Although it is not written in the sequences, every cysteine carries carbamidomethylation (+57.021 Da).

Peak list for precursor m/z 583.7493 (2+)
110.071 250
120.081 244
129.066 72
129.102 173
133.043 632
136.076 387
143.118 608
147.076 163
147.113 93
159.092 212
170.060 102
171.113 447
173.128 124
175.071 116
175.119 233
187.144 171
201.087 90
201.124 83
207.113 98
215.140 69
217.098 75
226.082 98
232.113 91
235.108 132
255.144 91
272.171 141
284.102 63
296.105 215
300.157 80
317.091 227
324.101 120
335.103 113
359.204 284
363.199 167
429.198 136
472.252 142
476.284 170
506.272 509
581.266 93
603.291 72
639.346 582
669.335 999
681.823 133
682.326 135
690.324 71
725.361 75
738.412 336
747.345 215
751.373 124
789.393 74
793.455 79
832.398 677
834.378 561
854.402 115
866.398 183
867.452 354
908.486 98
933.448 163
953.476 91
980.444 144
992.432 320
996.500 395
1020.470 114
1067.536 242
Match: SSCYYFSPR 0.99
PTMs: only the fixed ones
Chemical formula: C52H71N13O16S
Precursor mass error: -1.9 ppm
Explained intensity: 38%
Bond coverage: 7 of 8
Neutral mass: 1165.484 Da
Order not fixed by the main ion series: none
Assigned peaks:
imm(F)	120.081
imm(C(cam))	133.043
imm(Y)	136.076
a(2)+	147.076
b(2)+	175.071
y(1)+	175.119
y(2)-NH3+	255.144
y(2)+	272.171
b(3)-H2O+	317.091
b(3)+	335.103
y(3)+	359.204
y(4)+	506.272
y(5)+	669.335
y(6)+	832.398
y(7)+	992.432
Probably co-isolated: VAEEVYLSTR/2 at m/z 583.80, with b(2)+ 171.113, b(3)+ 300.157, y(3)+ 363.199, b(4)+ 429.198, y(4)+ 476.284, y(5)+ 639.346, y(6)+ 738.412, y(7)+ 867.452, y(8)+ 996.500, y(9)+ 1067.536

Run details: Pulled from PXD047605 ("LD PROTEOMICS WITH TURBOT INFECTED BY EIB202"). Sample origin: Scophthalmus maximus. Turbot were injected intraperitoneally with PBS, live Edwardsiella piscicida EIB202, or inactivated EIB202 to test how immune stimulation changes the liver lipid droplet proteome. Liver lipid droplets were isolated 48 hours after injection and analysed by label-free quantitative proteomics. Sample conditions: material: liver lipid droplets; time: 48 hours post-injection; treatment: PBS injection (control). The proteins had been digested by trypsin. Instrument and fragmentation method: Q Exactive HF, HCD.